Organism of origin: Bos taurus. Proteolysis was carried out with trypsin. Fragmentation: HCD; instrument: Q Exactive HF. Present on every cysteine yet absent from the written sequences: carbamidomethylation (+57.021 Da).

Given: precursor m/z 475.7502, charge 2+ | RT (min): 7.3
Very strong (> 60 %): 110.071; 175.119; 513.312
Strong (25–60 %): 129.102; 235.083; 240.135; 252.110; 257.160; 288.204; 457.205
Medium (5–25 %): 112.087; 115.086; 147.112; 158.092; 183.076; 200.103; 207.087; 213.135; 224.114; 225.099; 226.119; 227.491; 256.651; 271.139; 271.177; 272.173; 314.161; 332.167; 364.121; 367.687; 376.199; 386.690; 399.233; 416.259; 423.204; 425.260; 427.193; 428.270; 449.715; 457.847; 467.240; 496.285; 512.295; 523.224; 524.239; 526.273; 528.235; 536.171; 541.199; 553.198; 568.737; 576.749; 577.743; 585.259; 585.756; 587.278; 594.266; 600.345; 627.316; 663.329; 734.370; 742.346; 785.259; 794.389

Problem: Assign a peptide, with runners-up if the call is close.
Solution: {"AQAHDRPR": "almost certain, 98%"}

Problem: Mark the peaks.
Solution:
imm. H	110.071
imm. R-NH3	112.087
y(1)-NH3	158.092
y(1)	175.119
b(2)-NH3	183.076
b(2)	200.103
b(3)	271.139
y(2)	272.173
y(5)-NH3++	332.167
y(6)-NH3++	367.687
y(6)++	376.199
y(3)	428.270
prec-NH3++	467.240
b(5)	523.224
y(4)-NH3	526.273
y(5)-NH3	663.329
y(6)-NH3	734.370

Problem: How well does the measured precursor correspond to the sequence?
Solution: A theoretical m/z of 475.7494 puts the error at +1.7 ppm.